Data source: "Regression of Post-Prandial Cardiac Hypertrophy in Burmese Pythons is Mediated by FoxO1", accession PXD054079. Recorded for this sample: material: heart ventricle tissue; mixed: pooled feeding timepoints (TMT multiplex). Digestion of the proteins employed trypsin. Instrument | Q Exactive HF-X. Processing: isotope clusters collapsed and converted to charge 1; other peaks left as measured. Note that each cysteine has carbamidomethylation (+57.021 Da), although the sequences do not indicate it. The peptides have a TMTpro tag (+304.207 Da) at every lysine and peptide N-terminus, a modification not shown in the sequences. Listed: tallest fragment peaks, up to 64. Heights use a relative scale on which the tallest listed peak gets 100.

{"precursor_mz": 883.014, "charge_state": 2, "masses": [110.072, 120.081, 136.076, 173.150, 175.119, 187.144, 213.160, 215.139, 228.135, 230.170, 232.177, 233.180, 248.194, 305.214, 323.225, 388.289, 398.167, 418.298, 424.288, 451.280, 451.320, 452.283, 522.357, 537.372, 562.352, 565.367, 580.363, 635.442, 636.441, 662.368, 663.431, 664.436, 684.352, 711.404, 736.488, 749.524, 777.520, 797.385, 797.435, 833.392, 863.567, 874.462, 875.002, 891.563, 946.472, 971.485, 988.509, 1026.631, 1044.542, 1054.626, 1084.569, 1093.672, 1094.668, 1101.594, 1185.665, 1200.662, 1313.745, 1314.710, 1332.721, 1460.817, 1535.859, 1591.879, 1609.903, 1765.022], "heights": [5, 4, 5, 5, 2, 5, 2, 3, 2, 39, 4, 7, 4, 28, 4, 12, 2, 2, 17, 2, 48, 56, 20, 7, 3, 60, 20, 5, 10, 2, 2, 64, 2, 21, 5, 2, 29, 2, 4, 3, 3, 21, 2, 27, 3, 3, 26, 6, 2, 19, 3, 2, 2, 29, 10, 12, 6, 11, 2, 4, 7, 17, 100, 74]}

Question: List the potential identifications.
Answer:
#1 FLVLNYMEK | firm

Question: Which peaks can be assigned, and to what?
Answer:
120.081 imm. F
136.076 imm. Y
213.160 int(LV)
228.135 int(LN)
305.214 tag ion
424.288 a1
451.320 y1
452.283 b1
537.372 a2
562.352 y2-H2O
565.367 b2
580.363 y2
636.441 a3
664.436 b3
711.404 y3
749.524 a4
777.520 b4
863.567 a5
874.462 y4
891.563 b5
971.485 y5-NH3
988.509 y5
1026.631 a6
1054.626 b6
1084.569 y6-NH3
1101.594 y6
1185.665 b7
1200.662 y7
1313.745 y8
1314.710 b8
1765.022 prec